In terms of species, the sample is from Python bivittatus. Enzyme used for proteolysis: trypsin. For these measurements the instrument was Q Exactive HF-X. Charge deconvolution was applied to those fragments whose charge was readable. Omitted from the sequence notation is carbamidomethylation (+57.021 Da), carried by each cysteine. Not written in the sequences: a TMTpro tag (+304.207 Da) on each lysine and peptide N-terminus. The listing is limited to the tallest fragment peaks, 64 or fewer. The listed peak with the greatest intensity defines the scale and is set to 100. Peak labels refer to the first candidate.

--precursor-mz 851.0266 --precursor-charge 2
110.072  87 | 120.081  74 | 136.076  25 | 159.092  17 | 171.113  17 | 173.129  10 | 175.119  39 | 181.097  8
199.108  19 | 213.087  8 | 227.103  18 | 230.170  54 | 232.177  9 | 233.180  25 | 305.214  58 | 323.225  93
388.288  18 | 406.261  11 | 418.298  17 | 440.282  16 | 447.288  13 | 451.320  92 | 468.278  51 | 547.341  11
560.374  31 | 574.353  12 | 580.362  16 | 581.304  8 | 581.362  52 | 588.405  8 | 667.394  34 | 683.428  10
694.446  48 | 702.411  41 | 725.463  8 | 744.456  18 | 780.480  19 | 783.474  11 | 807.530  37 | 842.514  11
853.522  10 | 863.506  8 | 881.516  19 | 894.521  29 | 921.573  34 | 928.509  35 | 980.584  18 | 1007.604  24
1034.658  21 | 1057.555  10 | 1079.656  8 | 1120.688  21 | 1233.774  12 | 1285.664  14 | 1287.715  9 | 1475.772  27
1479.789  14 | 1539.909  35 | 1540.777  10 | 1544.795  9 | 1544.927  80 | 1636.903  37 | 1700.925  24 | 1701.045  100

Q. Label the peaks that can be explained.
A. 451.320 is y(1) +K; 580.362 is y(2) +E; 667.394 is y(3) +S; 780.480 is y(4) +L; 894.521 is y(5) +N; 1007.604 is y(6) +L; 1120.688 is y(7) +L; 1233.774 is y(8) +L; 468.278 is b(1) +Y; 581.362 is b(2) +L; 694.446 is b(3) +L; 807.530 is b(4) +L; 921.573 is b(5) +N; 1034.658 is b(6) +L; 440.282 is a(1); 842.514 is parent-NH3^2; 1701.045 is parent; 136.076 is Imm-Y; 305.214 is intact tag

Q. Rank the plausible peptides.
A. YLLLNLSEK (very high, 99%)